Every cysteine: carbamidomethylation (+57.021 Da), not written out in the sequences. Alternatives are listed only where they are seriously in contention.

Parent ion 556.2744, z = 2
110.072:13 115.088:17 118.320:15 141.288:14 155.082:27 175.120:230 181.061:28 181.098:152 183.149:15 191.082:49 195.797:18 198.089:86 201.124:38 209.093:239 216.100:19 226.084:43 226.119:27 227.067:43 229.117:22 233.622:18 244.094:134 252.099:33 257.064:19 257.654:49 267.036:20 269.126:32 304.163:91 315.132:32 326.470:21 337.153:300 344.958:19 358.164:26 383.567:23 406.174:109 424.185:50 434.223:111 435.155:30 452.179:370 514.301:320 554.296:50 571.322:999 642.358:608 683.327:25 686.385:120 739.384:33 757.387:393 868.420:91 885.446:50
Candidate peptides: {"EPQDAGPLER": 0.99}
Modified residues: none | Error: +3.3 ppm | Explained intensity: 78% | Backbone bonds with an ion: 7 of 9 | From protein: Opioid growth factor receptor (OGFR, Q9NZT2) | Protein positions: 351-360 | Taxon: Homo sapiens | Order not fixed by the main ion series: E1-P2, P7-L8
Identified fragments: y1 (175.12); y2 (304.16); y4 (514.30); y5 (571.32); y6 (642.36); y7 (757.39); y8 (885.45); y5-NH3 (554.30); y8-NH3 (868.42); y8-H2O^2+ (434.22); b2-H2O (209.09); b3-H2O (337.15); b4-H2O (452.18); internal GP (155.08); internal QD-CO (216.10); internal PQ (226.12); internal QD (244.09); internal QDA (315.13)

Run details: The sample is from Homo sapiens. MS/MS fragmentation: HCD.